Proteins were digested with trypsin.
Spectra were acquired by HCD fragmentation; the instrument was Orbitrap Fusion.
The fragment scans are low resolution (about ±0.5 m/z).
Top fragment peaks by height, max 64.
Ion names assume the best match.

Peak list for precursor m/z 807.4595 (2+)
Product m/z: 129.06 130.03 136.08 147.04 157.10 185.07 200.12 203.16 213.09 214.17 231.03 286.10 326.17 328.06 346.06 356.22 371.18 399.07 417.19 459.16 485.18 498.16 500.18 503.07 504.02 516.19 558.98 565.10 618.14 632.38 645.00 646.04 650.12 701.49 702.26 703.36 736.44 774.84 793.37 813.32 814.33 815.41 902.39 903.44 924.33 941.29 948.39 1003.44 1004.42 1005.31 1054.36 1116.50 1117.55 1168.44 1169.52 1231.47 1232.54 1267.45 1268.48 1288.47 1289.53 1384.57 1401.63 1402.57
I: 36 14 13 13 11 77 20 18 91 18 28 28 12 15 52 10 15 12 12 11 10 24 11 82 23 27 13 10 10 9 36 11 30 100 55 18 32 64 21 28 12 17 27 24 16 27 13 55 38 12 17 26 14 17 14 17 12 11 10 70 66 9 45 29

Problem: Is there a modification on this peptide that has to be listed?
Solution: No.

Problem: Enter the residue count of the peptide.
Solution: 16 residues in total.

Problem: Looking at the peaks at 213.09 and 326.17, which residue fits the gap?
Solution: A residue mass of 113.08, that of leucine or isoleucine (L/I), matches the observed gap of 113.08.

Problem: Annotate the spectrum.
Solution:
y1	147.04
y4	459.16
y5	516.19
y8	815.41
y9	902.39
y10	1003.44
y11	1116.50
y11(2+)	558.98
y12	1231.47
y13	1288.47
y13(2+)	645.00
y14	1401.63
y14(2+)	701.49
b2	213.09
b3	326.17
b5	498.16
y1-H2O	129.06
a2	185.07
y10 iso1	1004.42
y11 iso1	1117.55
y12 iso1	1232.54
y13 iso1	1289.53
y14 iso1	1402.57

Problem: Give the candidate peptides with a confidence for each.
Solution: LVIGDITSLGEGPSKK
Confidence: confident

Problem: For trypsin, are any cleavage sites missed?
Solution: 1 left uncut: after K15.

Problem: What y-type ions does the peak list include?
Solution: y1, y4, y5, y8, y9, y10, y11, y12, y13 and y14.

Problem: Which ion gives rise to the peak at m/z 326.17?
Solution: The identity of the m/z 326.17 peak is b3: the first 3 residues (LVI), charge 1+.

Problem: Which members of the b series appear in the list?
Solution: b2, b3 and b5.